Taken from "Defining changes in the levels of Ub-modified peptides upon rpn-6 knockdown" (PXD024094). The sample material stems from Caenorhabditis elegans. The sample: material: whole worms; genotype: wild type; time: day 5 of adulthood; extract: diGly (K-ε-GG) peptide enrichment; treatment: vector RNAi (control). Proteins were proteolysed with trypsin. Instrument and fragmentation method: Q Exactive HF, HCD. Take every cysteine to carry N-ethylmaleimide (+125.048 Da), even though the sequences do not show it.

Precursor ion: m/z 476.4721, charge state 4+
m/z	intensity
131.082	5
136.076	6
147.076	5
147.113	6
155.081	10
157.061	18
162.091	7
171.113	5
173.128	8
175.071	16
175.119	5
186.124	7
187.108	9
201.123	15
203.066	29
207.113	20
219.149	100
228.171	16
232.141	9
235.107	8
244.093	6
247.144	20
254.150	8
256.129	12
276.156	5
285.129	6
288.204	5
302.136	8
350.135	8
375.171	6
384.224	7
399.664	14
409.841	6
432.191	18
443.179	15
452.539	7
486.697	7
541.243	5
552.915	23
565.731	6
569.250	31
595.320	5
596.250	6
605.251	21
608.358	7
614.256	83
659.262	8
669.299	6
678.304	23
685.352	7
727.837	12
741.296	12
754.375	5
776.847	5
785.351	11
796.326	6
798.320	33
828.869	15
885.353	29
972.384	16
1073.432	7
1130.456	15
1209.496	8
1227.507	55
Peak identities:
- y1, 147.113
- y2, 375.171
- y3, 432.191
- y4, 569.250
- y4^2, 285.129
- y6, 741.296
- y7, 798.320
- y7^2, 399.664
- y8, 885.353
- y8^2, 443.179
- y9, 972.384
- y9^2, 486.697
- y10, 1073.432
- y11, 1130.456
- y11^2, 565.731
- y12, 1227.507
- y12^2, 614.256
- y12^3, 409.841
- y13^2, 678.304
- y13^3, 452.539
- y14^2, 727.837
- y15^2, 785.351
- y16^2, 828.869
- y16^3, 552.915
- b2, 247.144
- y12-H2O, 1209.496
- y12-H2O^2, 605.251
- y13-H2O^2, 669.299
- a2, 219.149
- int. SS-CO, 147.076
- int. PG, 155.081
- int. SS-H2O, 157.061
- int. SS, 175.071
- int. SD, 203.066
- int. FS-CO, 207.113
- int. VK, 228.171
- int. FS, 235.107
- int. PGT, 256.129
- int. SDV, 302.136
- int. FSD, 350.135
- int. KPGT, 384.224
Suggested sequence: VFSDVKPGTSSGGDHGCK
Est. probability: 99%
Mods: only the fixed ones | Molecular formula: C80H123N23O29S | Monoisotopic mass: 1901.8578 Da | Precursor mass error: +0.8 ppm | Matched intensity: 83% | Bond coverage: 15 of 17 | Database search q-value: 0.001 | Protein: Probable elongation factor 1-beta/1-delta 2 (eef-1B.2, Q9U2H9) | Position in protein: 33-50 | Taxon: Caenorhabditis elegans | Measured neutral mass: 1901.859 Da